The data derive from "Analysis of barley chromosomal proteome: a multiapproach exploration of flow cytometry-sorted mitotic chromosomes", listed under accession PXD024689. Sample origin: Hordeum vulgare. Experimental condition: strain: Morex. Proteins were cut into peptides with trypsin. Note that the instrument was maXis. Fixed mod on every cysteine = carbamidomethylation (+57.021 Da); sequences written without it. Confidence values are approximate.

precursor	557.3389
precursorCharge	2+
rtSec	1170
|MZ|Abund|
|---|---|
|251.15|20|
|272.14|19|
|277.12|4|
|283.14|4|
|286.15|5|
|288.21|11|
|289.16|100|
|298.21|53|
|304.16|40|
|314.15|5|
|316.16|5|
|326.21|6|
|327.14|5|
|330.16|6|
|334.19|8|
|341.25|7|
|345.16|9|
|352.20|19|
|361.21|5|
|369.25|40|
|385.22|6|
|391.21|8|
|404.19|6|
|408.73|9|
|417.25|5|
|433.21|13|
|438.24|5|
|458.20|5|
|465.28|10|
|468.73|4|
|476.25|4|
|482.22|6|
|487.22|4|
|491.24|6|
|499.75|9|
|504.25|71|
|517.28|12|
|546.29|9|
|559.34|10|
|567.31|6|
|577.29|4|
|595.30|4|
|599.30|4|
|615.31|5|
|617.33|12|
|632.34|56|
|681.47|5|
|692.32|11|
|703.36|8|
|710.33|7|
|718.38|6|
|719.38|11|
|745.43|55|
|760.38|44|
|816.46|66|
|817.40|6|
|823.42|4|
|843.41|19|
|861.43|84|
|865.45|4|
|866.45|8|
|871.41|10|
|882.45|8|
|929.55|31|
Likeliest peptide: AILALKAEER
Reliability: very strong
Other contenders: none
Elemental formula: C49H88N14O15
Theoretical neutral mass: 1112.6554 Da
Precursor mass error: +7.1 ppm
Cleavages seen: 7 of 9
Annotation: 304.16 = y2 +ER; 433.21 = y3 +E; 504.25 = y4 +A; 632.34 = y5 +K; 745.43 = y6 +L; 816.46 = y7 +A; 408.73 = y7 2+; 929.55 = y8 +L; 465.28 = y8 2+; 298.21 = b3 +AIL; 369.25 = b4 +A; 681.47 = b7 +LKA; 286.15 = y2-H2O; 487.22 = y4-NH3; 615.31 = y5-NH3